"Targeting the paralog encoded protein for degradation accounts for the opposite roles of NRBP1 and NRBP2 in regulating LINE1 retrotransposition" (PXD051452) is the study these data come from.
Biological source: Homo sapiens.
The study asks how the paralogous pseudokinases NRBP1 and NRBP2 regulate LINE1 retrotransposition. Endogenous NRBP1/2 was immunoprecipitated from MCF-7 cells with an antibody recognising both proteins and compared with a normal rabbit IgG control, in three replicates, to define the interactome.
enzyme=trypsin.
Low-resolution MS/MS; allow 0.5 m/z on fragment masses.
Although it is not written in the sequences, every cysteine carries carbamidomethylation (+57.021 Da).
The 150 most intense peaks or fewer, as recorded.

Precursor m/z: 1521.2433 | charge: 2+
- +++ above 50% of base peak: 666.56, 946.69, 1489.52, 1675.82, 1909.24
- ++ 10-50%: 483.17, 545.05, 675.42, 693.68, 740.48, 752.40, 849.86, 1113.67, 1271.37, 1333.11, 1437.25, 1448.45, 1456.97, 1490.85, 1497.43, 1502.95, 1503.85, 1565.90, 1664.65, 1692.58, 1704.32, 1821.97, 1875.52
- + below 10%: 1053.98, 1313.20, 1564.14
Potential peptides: {"QQSLILSYAEDETDVEGTVNGVTLTSSGK": "fairly confident"}
Mods: none | Molecular formula: C128H209N33O52 | Theoretical neutral mass: 3040.4724 Da | Precursor error: -0.1 ppm | Explained intensity: 26% | Bond coverage: 5 of 28 | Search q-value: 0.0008 | Neutral mass: 3040.472 Da
Interpreted peaks: 666.56: b6-NH3; 675.42: y14++ or y7-H2O; 693.68: y7; 849.86: y9; 1448.45: y28-H2O++; 1564.14: y16; 1565.90: a14; 1821.97: b16; 1909.24: y19